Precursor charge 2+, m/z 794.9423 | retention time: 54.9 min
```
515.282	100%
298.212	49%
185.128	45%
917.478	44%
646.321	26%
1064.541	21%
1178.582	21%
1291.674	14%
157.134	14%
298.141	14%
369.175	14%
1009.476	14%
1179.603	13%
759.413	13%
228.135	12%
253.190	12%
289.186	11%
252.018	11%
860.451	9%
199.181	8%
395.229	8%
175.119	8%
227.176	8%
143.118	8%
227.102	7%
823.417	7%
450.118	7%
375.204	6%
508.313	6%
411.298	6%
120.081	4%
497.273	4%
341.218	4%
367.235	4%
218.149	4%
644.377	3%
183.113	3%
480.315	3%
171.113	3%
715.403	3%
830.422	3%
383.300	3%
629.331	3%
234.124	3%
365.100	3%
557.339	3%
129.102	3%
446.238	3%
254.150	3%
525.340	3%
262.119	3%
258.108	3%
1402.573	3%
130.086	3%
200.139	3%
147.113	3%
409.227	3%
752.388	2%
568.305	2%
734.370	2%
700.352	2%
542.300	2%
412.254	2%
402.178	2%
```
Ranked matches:
- LAILNFGTLMPEAAK (confidence 0.99)
Modifications: none
Theoretical neutral mass: 1587.8695 Da
Intensity explained: 77%
Bonds covered: 12 of 14
Measured neutral mass: 1587.870 Da
Residues whose order the peaks leave open: L1-A2, P11-E12
Peak labels: 120.081 [F immonium] | 129.102 [y1-H2O] | 130.086 [y1-NH3] | 147.113 [y1] | 157.134 [a2] | 185.128 [b2] | 199.181 [internal IL-CO] | 200.139 [y2-H2O] | 218.149 [y2] | 227.102 [internal PE] | 227.176 [internal IL] | 228.135 [internal LN] | 234.124 [internal NF-CO] | 262.119 [internal NF] | 289.186 [y3] | 298.141 [internal PEA] | 298.212 [b3] | 341.218 [internal ILN] | 369.175 [internal PEAA] | 375.204 [internal LNF] | 383.300 [a4] | 411.298 [b4] | 412.254 [internal AILN] | 497.273 [y5-H2O] | 508.313 [b5-NH3] | 515.282 [y5] | 525.340 [b5] | 646.321 [y6] | 759.413 [y7] | 860.451 [y8] | 917.478 [y9] | 1064.541 [y10] | 1178.582 [y11] | 1291.674 [y12]

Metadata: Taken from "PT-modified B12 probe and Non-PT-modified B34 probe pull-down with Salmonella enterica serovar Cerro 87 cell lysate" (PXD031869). The sample is from Salmonella enterica subsp. enterica serovar Cerro. The sample: strain: Cerro 87; material: cell lysate pull-down; medium: LB; treatment: PT-modified DNA probe B12 pull-down. Proteolysis: trypsin. Instrument | Q Exactive.